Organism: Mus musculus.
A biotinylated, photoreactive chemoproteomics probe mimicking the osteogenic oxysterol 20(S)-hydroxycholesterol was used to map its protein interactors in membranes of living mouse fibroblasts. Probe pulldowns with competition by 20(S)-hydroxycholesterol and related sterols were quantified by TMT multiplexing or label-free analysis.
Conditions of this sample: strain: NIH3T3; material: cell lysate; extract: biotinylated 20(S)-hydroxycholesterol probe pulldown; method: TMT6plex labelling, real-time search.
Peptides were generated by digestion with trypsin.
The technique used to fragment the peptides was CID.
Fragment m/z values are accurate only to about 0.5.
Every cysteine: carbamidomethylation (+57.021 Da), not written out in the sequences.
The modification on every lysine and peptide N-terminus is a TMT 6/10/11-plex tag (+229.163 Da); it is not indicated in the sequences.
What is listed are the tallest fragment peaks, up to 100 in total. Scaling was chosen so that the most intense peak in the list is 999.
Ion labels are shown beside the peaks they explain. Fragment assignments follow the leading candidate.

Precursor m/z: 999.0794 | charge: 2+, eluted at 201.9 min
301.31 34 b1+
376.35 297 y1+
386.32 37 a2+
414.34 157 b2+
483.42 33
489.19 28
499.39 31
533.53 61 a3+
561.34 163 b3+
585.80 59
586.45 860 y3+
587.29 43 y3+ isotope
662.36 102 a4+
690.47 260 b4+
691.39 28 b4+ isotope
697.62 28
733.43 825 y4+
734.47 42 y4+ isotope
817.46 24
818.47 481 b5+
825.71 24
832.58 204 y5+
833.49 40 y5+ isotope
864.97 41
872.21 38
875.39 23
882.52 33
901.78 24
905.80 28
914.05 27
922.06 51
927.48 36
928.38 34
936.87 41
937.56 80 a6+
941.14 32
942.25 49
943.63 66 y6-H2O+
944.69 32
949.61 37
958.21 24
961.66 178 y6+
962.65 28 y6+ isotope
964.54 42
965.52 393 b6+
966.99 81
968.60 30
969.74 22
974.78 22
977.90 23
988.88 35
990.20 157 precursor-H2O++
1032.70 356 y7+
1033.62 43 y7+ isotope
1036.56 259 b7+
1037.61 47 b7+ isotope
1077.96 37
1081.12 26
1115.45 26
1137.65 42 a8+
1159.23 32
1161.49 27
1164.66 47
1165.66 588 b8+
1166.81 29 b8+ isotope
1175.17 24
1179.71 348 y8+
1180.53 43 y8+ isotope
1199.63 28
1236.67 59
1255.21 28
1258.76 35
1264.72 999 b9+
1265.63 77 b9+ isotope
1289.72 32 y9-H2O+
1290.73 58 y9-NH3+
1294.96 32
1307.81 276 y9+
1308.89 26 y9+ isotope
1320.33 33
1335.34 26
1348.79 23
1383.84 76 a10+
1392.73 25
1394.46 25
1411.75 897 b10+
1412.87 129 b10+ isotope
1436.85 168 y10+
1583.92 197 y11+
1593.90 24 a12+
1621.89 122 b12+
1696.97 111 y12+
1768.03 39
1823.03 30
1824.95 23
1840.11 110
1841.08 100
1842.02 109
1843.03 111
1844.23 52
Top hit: ALFEQFAEVFPLK
Confidence: very high
Mods: only the fixed ones
Formula: C92[13C]8H151N17[15N]2O23
Calculated monoisotopic mass: 1996.1439 Da
Precursor mass error: +0.2 ppm
Intensity explained: 82%
Bond coverage: 11 of 12
Protein: Transmembrane protein 35B (Tmem35b, Q3U0Y2)
Residues: 37-49
Neutral mass: 1996.144 Da